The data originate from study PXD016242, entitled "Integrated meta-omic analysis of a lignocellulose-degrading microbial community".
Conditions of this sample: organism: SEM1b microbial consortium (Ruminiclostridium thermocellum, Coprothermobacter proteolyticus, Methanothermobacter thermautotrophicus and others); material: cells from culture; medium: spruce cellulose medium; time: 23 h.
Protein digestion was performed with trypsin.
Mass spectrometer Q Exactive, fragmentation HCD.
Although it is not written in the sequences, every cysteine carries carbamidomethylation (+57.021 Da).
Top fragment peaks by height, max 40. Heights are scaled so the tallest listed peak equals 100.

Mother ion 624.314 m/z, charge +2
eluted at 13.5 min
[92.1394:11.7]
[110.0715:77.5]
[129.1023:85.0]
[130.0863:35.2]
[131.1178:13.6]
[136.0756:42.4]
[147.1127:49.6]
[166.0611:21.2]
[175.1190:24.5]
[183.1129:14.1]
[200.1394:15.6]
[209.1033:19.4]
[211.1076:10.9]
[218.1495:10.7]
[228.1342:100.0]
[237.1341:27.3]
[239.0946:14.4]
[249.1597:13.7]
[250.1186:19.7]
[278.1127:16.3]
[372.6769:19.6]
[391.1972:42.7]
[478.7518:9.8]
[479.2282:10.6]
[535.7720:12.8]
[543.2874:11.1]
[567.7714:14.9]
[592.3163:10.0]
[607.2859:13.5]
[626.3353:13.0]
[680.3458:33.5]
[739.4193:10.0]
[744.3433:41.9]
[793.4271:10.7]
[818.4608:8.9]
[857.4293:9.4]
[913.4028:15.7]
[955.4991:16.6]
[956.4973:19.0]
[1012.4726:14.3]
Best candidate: INYIHQNM(+15.99)AK
Probability correct: 0.99
Backbone bonds with an ion: 8 of 9
Source protein: Trk system potassium uptake protein TrkA (Cthe_3183, A3DK99)
Protein's organism: Acetivibrio thermocellus
Neutral mass: 1246.613 Da
Order not fixed by the main ion series: N7-M8
Fragment ions: 110.0715 (imm H) | 129.1023 (y1-H2O+) | 130.0863 (y1-NH3+) | 136.0756 (imm Y) | 147.1127 (y1+) | 200.1394 (a2+) | 211.1076 (b2-NH3+) | 218.1495 (y2+) | 228.1342 (b2+) | 250.1186 (NY-CO internal) | 278.1127 (NY internal) | 372.6769 (y6++) | 391.1972 (b3+) | 479.2282 (y4+) | 535.7720 (y9-CH4SO++) | 543.2874 (y5-CH4SO+) | 567.7714 (y9++) | 592.3163 (precursor-CH4SO++) | 607.2859 (y5+) | 680.3458 (y6-CH4SO+) | 744.3433 (y6+) | 793.4271 (y7-CH4SO+) | 857.4293 (y7+) | 956.4973 (y8-CH4SO+) | 1012.4726 (b8-H2O+)